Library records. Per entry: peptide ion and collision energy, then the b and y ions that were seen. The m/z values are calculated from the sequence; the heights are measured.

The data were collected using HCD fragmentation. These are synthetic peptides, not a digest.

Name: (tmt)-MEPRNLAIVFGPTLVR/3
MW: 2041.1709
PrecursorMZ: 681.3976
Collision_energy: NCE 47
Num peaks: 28
175.119 929 y1
274.187 70 y2
293.190 50 y5^2+
361.211 529 b1
372.207 140 b4^2+
387.271 80 y3
429.229 110 b5^2+
485.771 140 b6^2+
490.253 999 b2
521.289 400 b7^2+
577.831 340 b8^2+
585.372 50 y5
587.306 80 b3
627.366 170 b9^2+
642.393 160 y6
700.900 30 b10^2+
729.410 60 b11^2+
743.407 30 b4
789.462 200 y7
857.450 40 b5
888.530 160 y8
970.534 80 b6
1001.614 100 y9
1041.571 100 b7
1072.651 80 y10
1154.655 70 b8
1185.735 40 y11
1299.778 40 y12

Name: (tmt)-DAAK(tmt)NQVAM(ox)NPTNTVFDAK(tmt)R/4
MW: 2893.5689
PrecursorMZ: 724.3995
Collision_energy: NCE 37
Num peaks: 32
175.119 220 y1
266.692 20 y2^2+
302.211 999 y3^2+
345.197 200 b1
359.724 60 y4^2+
416.234 80 b2
422.768 130 b4^2+
433.258 50 y5^2+
479.790 180 b5^2+
482.793 60 y6^2+
487.271 70 b3
533.316 40 y7^2+
543.819 619 b6^2+
590.338 120 y8^2+
593.353 430 b7^2+
603.414 110 y3
628.872 330 b8^2+
640.862 30 y9^2+
689.388 250 y10^2+
702.389 70 b9^2+
718.441 30 y4
746.409 80 y11^2+
759.411 80 b10^2+
855.446 20 y13^2+
858.461 10 b12^2+
865.509 60 y5
904.980 10 y14^2+
907.493 10 b19^3+
958.572 10 b5
964.578 20 y6
1065.625 20 y7
1179.668 10 y8

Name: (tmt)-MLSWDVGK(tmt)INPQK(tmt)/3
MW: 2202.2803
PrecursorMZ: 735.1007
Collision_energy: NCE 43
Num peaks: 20
301.197 40 y3^2+
361.211 999 b1
376.276 789 y1
474.295 330 b2
504.334 160 y2
561.327 330 b3
593.390 40 y6^2+
601.387 849 y3
621.900 40 y7^2+
671.435 70 y8^2+
688.394 120 b8^2+
715.430 250 y4
728.948 20 y9^2+
744.936 30 b9^2+
747.406 60 b4
801.958 20 b10^2+
828.514 70 y5
862.433 470 b5
961.501 80 b6
1018.523 50 b7

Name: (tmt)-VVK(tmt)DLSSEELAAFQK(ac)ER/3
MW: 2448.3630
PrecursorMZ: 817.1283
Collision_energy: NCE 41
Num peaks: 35
175.119 410 y1
304.162 60 y2
329.239 400 b1
393.286 50 b3^2+
428.307 180 b2
446.238 50 y7^2+
450.800 999 b4^2+
474.267 90 y3
507.342 110 b5^2+
550.858 160 b6^2+
594.374 110 b7^2+
602.326 90 y4
658.895 280 b8^2+
723.416 569 b9^2+
749.394 120 y5
779.958 200 b10^2+
815.477 160 b11^2+
820.431 180 y6
850.995 60 b12^2+
891.468 200 y7
900.592 60 b4
988.559 10 b14^2+
1004.552 130 y8
1011.539 30 y15^2+
1013.676 20 b5
1061.073 30 y16^2+
1100.708 10 b6
1133.595 80 y9
1262.638 30 y10
1316.783 10 b8
1349.670 60 y11
1436.702 60 y12
1445.825 10 b9
1549.786 80 y13
1664.813 20 y14

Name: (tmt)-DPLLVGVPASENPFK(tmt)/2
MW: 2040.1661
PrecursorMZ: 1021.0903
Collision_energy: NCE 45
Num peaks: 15
345.197 999 b1
376.276 330 y1
442.250 230 b2
523.344 70 y2
555.334 579 b3
620.397 450 y3
668.418 440 b4
734.440 90 y4
767.486 140 b5
824.508 260 b6
863.482 20 y5
923.576 50 b7
950.514 30 y6
1118.604 90 y8
1274.694 10 y10

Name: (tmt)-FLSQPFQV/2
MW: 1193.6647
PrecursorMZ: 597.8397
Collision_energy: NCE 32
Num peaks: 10
118.086 30 y1
246.145 120 y2
377.239 50 b1
393.213 10 y3
490.323 100 b2
577.355 160 b3
705.413 999 b4
802.466 30 b5
949.534 220 b6
1077.593 10 b7